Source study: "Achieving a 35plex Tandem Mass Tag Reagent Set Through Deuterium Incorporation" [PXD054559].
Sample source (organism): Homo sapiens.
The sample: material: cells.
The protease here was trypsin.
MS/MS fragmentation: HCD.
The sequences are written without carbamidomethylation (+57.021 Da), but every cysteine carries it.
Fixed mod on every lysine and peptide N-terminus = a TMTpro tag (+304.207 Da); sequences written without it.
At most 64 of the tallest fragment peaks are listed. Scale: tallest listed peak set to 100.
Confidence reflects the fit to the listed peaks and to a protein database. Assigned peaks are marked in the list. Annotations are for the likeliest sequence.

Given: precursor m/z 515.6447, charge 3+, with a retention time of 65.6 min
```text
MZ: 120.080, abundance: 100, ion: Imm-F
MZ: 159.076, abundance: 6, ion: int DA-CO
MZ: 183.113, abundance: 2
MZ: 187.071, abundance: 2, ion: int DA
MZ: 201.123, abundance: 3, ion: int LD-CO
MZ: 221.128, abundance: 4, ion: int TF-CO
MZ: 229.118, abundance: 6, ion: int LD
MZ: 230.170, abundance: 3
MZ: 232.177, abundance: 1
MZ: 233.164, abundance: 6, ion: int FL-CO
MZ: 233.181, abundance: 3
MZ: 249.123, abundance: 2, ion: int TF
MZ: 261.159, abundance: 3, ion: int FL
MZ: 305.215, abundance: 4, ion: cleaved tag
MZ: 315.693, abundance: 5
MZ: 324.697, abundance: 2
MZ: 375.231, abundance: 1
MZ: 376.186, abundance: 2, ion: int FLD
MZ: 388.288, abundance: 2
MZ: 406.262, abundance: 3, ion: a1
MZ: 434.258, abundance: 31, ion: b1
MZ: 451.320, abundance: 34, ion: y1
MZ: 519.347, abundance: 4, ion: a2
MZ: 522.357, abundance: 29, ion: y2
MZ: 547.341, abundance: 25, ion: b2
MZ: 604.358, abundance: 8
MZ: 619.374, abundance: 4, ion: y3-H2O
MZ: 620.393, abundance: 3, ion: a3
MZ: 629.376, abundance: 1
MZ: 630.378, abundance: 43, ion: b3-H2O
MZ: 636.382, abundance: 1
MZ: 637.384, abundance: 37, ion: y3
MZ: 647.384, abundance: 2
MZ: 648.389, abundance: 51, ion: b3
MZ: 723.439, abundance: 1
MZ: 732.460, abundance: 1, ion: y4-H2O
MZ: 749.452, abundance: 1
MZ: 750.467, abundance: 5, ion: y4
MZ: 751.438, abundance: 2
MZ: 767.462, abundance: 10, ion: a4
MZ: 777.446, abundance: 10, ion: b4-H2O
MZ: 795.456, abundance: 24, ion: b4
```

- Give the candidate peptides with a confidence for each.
  EITFLDAK (almost certain)

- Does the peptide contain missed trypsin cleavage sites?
  Count: 0.

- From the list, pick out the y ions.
  y1, y2, y3 and y4.

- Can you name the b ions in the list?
  b1, b2, b3 and b4.